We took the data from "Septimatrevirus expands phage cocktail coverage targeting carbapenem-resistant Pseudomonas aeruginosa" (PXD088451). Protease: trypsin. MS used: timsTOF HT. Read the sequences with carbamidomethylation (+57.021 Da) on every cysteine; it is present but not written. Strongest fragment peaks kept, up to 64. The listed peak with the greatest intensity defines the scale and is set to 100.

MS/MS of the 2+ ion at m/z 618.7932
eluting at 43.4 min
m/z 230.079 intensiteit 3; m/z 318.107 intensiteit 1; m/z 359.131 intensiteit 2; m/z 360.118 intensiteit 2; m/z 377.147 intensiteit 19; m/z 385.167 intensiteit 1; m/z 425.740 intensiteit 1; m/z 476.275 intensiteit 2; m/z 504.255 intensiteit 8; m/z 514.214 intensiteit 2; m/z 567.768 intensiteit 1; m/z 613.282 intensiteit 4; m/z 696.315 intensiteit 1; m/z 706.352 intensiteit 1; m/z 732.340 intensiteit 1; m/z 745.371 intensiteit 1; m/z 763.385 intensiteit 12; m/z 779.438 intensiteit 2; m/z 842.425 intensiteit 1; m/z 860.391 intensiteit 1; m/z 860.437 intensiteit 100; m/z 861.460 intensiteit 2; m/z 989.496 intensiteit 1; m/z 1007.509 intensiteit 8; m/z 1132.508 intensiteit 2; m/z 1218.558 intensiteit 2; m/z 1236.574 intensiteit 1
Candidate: NDFPGETEVTK - confident, 99%
Mods: none
Calculated mass: 1235.5670 Da
Precursor mass error: +3.9 ppm
Matched intensity: 91%
Bonds covered: 5 of 10
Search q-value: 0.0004
Protein match: Phage protein (A0A6M4B773)
Fragment matches: b_2 = 230.079 | b_3-H2O = 359.131 | b_3-NH3 = 360.118 | b_3 = 377.147 | y_4 = 476.275 | y_9(2+) = 504.255 | PGETE internal = 514.214 | PGETEV internal = 613.282 | y_6 = 706.352 | y_7-H2O = 745.371 | y_7 = 763.385 | y_8-H2O = 842.425 | y_8 = 860.437 | y_9-H2O = 989.496 | y_9 = 1007.509 | parent = 1236.574